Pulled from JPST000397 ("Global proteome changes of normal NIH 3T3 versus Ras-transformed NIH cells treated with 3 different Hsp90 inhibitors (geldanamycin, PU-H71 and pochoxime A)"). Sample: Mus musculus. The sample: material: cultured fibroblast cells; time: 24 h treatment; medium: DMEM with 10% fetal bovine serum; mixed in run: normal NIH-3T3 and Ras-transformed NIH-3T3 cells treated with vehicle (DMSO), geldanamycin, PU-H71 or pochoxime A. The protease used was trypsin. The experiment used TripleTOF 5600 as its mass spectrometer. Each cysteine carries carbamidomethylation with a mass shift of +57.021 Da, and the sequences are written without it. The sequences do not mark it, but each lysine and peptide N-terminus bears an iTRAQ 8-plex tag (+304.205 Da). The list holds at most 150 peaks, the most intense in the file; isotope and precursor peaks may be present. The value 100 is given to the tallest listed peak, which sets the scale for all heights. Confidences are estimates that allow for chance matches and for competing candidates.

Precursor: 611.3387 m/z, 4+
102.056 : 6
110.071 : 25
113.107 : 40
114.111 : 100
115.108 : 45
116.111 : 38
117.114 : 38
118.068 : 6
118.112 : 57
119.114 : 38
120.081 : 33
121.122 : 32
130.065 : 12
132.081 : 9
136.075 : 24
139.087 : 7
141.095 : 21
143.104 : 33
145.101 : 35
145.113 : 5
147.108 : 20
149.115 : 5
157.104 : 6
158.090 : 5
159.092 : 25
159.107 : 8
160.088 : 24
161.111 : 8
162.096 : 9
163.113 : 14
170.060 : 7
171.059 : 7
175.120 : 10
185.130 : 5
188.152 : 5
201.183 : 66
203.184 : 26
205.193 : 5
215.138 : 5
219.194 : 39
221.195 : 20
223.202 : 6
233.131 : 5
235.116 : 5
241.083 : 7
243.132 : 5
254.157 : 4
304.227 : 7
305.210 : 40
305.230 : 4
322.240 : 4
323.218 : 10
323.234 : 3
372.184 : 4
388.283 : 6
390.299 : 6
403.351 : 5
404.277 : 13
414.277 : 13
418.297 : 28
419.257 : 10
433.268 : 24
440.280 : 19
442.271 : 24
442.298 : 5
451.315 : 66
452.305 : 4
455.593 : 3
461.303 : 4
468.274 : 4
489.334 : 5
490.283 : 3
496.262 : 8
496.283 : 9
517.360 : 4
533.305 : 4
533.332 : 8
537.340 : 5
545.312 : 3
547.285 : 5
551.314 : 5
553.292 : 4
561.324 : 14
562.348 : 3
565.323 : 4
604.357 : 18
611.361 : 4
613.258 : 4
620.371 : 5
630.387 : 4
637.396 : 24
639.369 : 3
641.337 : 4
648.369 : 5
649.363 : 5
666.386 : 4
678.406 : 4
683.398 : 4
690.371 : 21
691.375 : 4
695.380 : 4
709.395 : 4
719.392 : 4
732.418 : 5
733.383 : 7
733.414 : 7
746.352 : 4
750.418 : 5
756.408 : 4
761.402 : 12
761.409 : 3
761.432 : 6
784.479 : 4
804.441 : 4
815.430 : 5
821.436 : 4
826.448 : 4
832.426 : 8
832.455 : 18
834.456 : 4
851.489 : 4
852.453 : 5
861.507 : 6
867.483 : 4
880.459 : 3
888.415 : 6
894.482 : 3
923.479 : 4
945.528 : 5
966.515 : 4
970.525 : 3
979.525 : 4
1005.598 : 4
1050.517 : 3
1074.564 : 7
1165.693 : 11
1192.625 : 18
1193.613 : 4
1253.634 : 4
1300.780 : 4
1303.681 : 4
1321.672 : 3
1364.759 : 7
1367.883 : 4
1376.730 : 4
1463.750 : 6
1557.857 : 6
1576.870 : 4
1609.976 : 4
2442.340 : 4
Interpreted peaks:
m/z 451.32: y_1
m/z 637.40: y_2
m/z 784.48: y_3
m/z 418.30: b_1
m/z 489.33: b_2
m/z 604.36: b_3
m/z 733.41: b_4
m/z 1165.69: b_5
m/z 1557.86: b_8
m/z 620.37: y_2-NH3
m/z 821.44: b_9-NH3++
m/z 894.48: b_10-H2O++
m/z 390.30: a_1
m/z 2442.34: p
m/z 102.06: imm. E
m/z 136.08: imm. Y
m/z 159.09: imm. W
m/z 305.21: tag ion
m/z 113.11: reporter
m/z 114.11: reporter
m/z 115.11: reporter
m/z 116.11: reporter
m/z 117.11: reporter
m/z 118.11: reporter
m/z 119.11: reporter
m/z 121.12: reporter
Interpretation: IADEKYNDTFWK
Certainty: 99%
Mods: only the fixed ones; Molecular formula: C92[13C]21H172N25[15N]3O31; Calculated mass: 2441.3359 Da; Mass error: -4.2 ppm; Intensity explained: 39%; Backbone bonds with an ion: 9 of 11; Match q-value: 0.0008; Protein match: Endoplasmin (Hsp90b1, P08113); Protein positions: 475-486; Organism: Mus musculus; Measured neutral mass: 2441.326 Da